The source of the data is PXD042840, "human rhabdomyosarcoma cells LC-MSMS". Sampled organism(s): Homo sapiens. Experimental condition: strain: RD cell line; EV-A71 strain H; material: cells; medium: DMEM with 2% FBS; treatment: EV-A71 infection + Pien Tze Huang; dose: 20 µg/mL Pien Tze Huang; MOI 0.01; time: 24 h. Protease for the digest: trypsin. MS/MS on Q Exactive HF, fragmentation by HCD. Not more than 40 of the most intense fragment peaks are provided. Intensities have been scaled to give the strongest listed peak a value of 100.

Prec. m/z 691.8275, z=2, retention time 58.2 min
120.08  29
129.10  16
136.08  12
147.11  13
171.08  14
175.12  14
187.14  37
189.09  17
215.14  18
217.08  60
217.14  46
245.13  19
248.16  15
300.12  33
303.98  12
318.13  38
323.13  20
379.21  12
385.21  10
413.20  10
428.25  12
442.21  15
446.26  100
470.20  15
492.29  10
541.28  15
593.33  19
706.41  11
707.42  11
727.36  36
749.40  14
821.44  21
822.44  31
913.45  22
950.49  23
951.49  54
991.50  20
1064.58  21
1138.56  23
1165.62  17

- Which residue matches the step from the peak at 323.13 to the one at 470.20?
  For a gap of 147.07, the match is phenylalanine (F), with residue mass 147.07.

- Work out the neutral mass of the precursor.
  With 1.00728 as the proton mass, (m/z − 1.00728) × 2 = 1381.640 Da.

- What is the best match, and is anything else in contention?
  1. [Gln->pyro-Glu]-QNPFWWTHQR | high, 99%

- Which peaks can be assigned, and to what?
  {"imm(F)": 120.08, "y1": 175.12, "b3": 323.13, "a4": 442.21, "b4": 470.20, "y4": 541.28, "y5": 727.36, "y6": 913.45}
Looks chimeric with: TDTLEDLFPTTK (2+, m/z 690.85): y1 147.11, b2 217.08, y2 248.16, b3 318.13, y4 446.26, y5 593.33, y6 706.41, y7 821.44, y8 950.49